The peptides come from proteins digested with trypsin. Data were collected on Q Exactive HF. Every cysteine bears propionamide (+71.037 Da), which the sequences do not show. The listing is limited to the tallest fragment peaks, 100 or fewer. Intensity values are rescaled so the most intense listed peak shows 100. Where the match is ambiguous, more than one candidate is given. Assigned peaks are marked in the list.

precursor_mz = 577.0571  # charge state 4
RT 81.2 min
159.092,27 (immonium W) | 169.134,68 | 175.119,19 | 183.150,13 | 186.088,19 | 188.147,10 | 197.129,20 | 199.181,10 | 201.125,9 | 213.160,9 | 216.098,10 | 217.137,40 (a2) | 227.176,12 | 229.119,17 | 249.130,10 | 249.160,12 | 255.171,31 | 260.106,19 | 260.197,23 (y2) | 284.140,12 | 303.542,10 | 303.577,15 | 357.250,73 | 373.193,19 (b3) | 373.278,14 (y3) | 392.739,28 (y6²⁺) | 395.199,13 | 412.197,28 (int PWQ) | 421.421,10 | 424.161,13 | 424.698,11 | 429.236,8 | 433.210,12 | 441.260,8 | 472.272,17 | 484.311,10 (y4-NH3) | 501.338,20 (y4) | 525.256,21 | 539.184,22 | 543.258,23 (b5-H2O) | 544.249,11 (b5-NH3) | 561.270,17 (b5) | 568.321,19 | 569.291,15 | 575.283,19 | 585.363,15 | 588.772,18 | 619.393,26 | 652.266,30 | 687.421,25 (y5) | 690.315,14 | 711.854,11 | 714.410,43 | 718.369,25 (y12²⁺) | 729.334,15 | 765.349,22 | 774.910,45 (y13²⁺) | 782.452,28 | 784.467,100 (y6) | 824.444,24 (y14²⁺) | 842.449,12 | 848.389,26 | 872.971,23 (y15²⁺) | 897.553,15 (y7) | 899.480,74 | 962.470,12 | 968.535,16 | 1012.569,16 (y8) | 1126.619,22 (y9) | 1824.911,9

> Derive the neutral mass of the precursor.
(m/z − 1.00728) × 4 = 2304.199 Da.

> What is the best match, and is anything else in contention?
LMQSTPVIDGHNDLPWQLLK
Reliability: confident, 99%
Also possible: -

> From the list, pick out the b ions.
b3 and b5.

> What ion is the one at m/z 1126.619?
The annotation at m/z 1126.619 is y9, which stands for the last 9 residues (NDLPWQLLK), charge 1+.